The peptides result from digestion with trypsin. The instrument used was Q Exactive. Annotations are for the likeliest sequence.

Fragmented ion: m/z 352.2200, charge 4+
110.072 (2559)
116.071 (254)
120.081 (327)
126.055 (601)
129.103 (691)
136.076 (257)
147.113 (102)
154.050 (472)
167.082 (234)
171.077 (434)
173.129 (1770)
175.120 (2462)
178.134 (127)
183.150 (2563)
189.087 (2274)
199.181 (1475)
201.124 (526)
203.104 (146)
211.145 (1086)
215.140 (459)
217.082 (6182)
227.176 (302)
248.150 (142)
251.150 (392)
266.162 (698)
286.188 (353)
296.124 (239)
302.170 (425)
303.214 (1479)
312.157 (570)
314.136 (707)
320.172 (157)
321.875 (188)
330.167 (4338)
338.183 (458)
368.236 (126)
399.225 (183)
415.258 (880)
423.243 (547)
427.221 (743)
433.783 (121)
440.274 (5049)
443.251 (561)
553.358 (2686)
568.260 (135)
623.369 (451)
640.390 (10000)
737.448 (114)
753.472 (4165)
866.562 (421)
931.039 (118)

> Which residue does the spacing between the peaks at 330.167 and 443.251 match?
Here the gap is 113.084, a match for leucine or isoleucine (L/I) with its residue mass of 113.084.

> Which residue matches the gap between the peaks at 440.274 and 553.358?
The residue matching the gap of 113.084 is leucine or isoleucine (L/I), residue mass 113.084.

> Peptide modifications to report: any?
No modification to report.

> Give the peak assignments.
y1 175.12, y2 303.21, y3 440.27, y4 553.36, y5 640.39, y6 753.47, y7 866.56, y7^2 433.78, y8^3 321.88, b2 217.08, b3 330.17, b4 443.25, y2-NH3 286.19, y3-NH3 423.24, y5-NH3 623.37, y6-H2O^2 368.24, b3-H2O 312.16, a2 189.09, a3 302.17, a4 415.26, int IS-CO 173.13, int IP-CO 183.15, int II-CO 199.18, int IS 201.12, int IP 211.15, int II 227.18, int LH 251.15, int HK 266.16, int SLH-H2O 320.17, int SLH 338.18, imm. H 110.07

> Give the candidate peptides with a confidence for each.
SEIIPIISLHKR (high)

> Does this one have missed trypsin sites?
Cleavage was missed after K11, for a total of 1.